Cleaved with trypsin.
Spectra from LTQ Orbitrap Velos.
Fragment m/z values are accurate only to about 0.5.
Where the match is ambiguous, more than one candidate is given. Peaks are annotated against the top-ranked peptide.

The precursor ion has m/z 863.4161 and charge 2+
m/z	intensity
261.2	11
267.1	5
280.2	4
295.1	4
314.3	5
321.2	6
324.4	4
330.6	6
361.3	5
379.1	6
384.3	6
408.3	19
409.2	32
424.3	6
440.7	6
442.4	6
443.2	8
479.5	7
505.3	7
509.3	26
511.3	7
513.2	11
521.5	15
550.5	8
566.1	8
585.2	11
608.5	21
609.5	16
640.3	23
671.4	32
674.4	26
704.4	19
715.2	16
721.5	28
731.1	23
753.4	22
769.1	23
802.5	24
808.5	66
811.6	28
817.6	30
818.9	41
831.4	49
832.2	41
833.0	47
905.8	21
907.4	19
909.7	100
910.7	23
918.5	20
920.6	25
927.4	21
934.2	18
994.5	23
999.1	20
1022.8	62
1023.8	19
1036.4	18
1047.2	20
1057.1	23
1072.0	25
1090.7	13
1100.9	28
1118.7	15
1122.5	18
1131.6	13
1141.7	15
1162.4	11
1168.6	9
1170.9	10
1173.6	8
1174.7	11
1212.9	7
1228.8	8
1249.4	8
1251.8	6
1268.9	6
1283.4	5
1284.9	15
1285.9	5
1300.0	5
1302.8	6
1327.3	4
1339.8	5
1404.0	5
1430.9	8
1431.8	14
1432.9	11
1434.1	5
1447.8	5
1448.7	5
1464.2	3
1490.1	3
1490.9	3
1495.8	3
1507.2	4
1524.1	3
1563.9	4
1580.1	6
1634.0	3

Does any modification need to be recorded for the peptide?
Yes, the peptide has oxidation on M1 and oxidation on M3.

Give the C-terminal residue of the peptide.
K, that is, lysine.

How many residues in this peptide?
It has 15 residues.

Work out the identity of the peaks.
y3 261.2
y4 408.3
y5 521.5
y6 608.5
y7 721.5
y7++ 361.3
y8 808.5
y9 909.7
y10 1022.8
y12 1284.9
y13 1431.8
b2 295.1
b3 442.4
b5 704.4
b6 817.6
b7 918.5
b9 1118.7
b3-H2O 424.3
b12-H2O 1447.8
a2 267.1
y9 isotope 910.7
y10 isotope 1023.8
y12 isotope 1285.9
y13 isotope 1432.9
b12-H2O isotope 1448.7

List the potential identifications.
M(ox)FM(ox)DFLTSLSIFGGK
Confidence: 99%

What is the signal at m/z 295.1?
The ion b2 gives the peak at m/z 295.1; it corresponds to the first 2 residues (MF), charge 1+.

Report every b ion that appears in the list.
b2, b3, b5, b6, b7 and b9.

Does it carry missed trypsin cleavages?
No missed cleavages.

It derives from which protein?
(thale cress) hypothetical protein (AT9943_LOCUS8433, A0A7G2EF98), residues 207 to 221; it is shared, with other genes numbering 4.